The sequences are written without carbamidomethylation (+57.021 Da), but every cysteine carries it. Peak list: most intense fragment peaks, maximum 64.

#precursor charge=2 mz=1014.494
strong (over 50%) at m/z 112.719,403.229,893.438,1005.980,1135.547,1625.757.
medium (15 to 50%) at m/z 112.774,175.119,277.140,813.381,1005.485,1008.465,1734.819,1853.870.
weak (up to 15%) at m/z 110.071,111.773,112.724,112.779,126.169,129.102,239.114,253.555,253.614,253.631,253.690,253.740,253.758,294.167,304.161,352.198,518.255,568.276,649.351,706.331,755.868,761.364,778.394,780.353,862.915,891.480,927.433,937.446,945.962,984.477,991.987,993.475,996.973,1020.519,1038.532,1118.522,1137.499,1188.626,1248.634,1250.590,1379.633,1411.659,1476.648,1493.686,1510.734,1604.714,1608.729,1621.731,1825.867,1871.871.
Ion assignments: 1005.980: precursor-17^2 | 893.438: y(7) | 1135.547: b(9) | 403.229: y(3) | 1625.757: b(13) | 175.119: y(1) | 1734.819: y(14) | 1853.870: b(15) | 813.381: b(13)^2 | 1005.485: precursor-18^2 | 1008.465: y(8) | 277.140: b(2)-17 | 1020.519: b(8) | 1250.590: y(10) | 294.167: b(2) | 778.394: b(6) | 945.962: y(15)^2 | 862.915: b(14)^2 | 110.071: immonium H | 706.331: b(11)^2 | 1118.522: b(9)-17 | 1379.633: y(11) | 1493.686: y(12) | 1137.499: y(9) | 927.433: b(15)^2 | 891.480: b(7) | 1621.731: y(13) | 1411.659: b(11) | 304.161: y(2) | 1510.734: b(12) | 518.255: y(4) | 1604.714: y(13)-17 | 649.351: b(5) | 937.446: y(15)-17^2 | 1476.648: y(12)-17 | 1608.729: b(13)-17 | 1248.634: b(10) | 568.276: b(9)^2 | 780.353: y(6) | 755.868: b(12)^2 | 1825.867: a(15) | 761.364: b(6)-17
Sequences that fit:
1. HRLQNEIEDLM[+31.9898]VDVER (confidence 0.90)
PTMs: dioxidation on M11; Calculated monoisotopic mass: 2026.9742 Da; Bond coverage: 15 of 15; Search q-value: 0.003

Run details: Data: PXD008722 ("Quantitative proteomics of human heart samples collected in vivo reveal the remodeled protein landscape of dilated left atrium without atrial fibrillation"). The sample was prepared from Homo sapiens. Sample details: material: right atrium biopsy; clinical group: mitral valve regurgitation; fraction: 2. enzyme=trypsin. MS2 spectra: HCD, acquired on Q Exactive.